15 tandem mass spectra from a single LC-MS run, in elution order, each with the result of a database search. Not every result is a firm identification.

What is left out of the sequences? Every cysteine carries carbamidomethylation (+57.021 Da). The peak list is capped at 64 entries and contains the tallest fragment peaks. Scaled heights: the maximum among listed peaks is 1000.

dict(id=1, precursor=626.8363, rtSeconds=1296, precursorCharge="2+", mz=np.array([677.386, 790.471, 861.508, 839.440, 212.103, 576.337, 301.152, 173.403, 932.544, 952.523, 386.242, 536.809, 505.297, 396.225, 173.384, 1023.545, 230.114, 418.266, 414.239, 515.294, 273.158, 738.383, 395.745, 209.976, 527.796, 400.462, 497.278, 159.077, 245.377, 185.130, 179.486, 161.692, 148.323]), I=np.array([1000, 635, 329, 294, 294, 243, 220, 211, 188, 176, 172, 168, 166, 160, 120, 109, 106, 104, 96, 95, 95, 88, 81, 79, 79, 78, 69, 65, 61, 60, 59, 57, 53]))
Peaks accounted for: no ion series assigned
Possible sequences: unassigned

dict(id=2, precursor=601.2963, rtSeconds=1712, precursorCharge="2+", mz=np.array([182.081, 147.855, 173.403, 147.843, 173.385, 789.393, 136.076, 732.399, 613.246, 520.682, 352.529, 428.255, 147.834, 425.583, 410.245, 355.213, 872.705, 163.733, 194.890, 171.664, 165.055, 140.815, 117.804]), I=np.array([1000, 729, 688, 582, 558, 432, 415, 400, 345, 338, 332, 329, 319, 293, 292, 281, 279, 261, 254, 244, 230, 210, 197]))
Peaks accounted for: no ion series assigned
Possible sequences: unidentified

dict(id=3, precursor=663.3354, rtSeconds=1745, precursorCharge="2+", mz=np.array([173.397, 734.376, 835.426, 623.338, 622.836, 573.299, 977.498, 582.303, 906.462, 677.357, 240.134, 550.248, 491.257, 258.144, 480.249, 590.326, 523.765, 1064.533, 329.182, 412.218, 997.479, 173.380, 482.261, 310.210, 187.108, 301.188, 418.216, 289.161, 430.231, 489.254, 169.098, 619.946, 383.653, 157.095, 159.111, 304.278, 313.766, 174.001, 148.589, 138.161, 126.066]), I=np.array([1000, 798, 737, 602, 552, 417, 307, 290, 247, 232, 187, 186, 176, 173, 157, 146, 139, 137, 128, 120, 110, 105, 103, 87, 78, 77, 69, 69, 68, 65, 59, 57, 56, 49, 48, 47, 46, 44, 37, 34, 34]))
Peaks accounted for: no ion series assigned
Possible sequences: no peptide assigned

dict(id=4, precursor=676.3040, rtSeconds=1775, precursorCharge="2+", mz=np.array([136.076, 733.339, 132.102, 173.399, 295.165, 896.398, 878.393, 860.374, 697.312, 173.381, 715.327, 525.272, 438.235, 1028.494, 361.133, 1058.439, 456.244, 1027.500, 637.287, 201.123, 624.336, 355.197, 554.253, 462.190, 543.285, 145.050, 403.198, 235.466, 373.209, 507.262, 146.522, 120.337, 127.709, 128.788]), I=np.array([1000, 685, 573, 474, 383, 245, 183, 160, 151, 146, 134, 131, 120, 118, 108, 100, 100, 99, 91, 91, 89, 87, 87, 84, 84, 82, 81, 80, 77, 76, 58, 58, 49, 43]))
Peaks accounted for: no ion series assigned
Possible sequences: not identified

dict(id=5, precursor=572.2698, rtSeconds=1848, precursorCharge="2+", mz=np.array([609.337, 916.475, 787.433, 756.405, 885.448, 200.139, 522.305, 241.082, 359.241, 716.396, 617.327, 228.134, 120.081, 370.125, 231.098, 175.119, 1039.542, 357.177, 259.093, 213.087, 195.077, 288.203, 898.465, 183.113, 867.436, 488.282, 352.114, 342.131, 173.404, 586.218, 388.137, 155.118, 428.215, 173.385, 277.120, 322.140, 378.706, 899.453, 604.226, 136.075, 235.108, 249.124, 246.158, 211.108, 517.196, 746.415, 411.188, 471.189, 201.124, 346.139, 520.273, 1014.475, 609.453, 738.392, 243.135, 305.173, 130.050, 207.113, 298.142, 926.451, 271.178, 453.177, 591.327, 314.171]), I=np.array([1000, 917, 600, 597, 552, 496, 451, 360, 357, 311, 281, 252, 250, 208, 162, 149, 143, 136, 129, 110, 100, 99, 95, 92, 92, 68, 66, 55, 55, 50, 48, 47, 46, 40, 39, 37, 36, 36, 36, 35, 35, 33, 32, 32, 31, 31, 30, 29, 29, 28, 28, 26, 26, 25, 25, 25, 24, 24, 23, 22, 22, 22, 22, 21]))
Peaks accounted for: no ion series assigned
Possible sequences: not identified

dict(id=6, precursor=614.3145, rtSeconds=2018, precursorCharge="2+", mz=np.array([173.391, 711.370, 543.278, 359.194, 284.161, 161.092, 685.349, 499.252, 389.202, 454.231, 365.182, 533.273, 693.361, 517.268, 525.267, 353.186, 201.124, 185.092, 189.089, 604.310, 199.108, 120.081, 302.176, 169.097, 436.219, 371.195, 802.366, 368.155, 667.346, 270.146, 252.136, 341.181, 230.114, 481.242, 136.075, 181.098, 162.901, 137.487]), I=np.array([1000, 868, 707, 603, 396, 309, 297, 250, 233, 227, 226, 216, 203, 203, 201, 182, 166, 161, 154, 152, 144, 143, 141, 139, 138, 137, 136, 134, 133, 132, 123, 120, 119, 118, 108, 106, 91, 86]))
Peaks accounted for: no ion series assigned
Possible sequences: unassigned

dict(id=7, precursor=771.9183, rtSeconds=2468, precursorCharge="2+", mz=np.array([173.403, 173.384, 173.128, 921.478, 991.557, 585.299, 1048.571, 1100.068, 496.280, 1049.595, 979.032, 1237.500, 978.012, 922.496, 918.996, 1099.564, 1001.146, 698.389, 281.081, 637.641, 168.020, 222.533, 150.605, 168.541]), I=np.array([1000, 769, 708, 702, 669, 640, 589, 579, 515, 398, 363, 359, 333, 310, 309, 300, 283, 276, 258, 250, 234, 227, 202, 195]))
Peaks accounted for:
ion	m/z
y9	991.557
y5	585.299
y10	1048.571
y9++	496.280
y6	698.389
Possible sequences:
1) FLSFGPPVIPEPSR | high

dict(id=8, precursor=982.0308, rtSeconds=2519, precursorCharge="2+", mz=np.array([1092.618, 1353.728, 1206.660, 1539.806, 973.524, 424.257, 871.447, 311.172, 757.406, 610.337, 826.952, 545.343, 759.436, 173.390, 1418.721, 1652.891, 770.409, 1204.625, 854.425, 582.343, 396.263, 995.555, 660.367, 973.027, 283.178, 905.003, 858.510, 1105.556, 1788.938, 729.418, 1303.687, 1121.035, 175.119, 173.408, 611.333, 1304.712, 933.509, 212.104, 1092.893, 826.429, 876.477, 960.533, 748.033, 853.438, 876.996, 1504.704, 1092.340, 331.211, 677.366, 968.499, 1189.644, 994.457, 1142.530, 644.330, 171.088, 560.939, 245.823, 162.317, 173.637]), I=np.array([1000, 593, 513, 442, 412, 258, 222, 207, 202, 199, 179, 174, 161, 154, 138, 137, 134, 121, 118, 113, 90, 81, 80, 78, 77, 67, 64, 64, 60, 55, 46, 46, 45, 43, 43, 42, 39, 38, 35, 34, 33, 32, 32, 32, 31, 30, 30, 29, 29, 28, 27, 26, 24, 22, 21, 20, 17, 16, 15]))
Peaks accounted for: no ion series assigned
Possible sequences: unidentified

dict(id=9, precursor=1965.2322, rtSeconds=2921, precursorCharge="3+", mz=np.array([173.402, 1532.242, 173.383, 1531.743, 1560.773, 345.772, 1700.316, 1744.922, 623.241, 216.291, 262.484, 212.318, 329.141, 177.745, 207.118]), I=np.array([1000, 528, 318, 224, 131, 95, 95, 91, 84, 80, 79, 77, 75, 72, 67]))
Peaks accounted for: no ion series assigned
Possible sequences: unassigned

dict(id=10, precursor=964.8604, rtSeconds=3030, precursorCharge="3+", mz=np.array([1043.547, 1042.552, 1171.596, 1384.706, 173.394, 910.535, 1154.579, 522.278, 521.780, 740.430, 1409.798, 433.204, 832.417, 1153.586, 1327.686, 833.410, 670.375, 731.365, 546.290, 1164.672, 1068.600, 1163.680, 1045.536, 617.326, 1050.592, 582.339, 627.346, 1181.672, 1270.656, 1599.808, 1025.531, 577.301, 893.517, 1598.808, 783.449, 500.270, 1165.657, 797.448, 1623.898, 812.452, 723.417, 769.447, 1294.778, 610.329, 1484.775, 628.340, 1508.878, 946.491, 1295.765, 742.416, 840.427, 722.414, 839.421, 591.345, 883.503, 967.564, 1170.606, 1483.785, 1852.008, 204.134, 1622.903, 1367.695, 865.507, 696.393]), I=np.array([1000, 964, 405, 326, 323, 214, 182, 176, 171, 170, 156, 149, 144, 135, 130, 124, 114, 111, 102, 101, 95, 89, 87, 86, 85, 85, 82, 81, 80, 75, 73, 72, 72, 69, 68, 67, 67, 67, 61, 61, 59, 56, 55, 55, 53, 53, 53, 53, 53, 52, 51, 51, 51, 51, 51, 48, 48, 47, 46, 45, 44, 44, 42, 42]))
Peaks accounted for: no ion series assigned
Possible sequences: unidentified

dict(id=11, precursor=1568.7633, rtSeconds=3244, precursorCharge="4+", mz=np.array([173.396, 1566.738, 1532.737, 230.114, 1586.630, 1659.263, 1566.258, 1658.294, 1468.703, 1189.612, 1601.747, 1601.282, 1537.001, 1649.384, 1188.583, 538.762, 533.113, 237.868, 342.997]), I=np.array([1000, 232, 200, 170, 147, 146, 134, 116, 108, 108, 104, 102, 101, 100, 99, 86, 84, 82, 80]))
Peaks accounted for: no ion series assigned
Possible sequences: not identified

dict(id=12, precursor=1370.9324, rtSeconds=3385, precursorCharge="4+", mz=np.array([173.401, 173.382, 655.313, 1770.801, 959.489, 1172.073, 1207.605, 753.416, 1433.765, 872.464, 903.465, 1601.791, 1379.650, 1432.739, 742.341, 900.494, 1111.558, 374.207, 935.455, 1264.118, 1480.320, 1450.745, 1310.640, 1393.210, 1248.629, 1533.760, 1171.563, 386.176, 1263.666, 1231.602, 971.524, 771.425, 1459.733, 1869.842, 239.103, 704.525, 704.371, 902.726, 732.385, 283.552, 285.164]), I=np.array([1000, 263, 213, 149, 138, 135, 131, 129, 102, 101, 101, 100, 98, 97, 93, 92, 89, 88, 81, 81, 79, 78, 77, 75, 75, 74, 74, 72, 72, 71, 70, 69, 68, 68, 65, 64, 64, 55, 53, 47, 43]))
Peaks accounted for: no ion series assigned
Possible sequences: unknown

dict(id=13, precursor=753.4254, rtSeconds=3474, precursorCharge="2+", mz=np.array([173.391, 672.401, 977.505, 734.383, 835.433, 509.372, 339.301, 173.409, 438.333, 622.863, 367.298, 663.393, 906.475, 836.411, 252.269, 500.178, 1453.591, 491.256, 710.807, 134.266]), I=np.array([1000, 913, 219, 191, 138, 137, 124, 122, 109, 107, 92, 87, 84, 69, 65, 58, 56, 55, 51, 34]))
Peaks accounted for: no ion series assigned
Possible sequences: unknown

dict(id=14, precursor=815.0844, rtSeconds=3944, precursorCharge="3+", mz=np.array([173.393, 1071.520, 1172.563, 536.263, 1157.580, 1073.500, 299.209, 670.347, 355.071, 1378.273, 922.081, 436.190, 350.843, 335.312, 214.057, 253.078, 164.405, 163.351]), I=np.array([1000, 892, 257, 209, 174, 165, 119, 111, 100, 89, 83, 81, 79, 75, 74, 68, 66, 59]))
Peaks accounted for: no ion series assigned
Possible sequences: unknown

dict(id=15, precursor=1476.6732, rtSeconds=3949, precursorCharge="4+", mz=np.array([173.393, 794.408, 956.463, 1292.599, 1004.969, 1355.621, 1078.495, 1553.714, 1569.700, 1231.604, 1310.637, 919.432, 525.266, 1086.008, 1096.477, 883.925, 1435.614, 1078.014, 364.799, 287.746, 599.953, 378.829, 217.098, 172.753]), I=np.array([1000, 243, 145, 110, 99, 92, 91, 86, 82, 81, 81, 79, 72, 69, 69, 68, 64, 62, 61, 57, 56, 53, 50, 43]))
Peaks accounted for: no ion series assigned
Possible sequences: no peptide assigned

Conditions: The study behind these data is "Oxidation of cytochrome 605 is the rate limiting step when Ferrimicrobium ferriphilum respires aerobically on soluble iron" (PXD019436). Sampled organism(s): Ferrimicrobium acidiphilum DSM 19497. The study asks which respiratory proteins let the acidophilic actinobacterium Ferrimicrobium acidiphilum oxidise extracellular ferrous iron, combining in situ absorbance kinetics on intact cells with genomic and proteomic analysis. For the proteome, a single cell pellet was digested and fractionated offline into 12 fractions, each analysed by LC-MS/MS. Conditions of this sample: run type: fraction series; strain: DSM 19497; material: cells; fraction: basic reverse phase fraction 04. Digestion enzyme: trypsin. MS/MS on Orbitrap Fusion, fragmentation by HCD.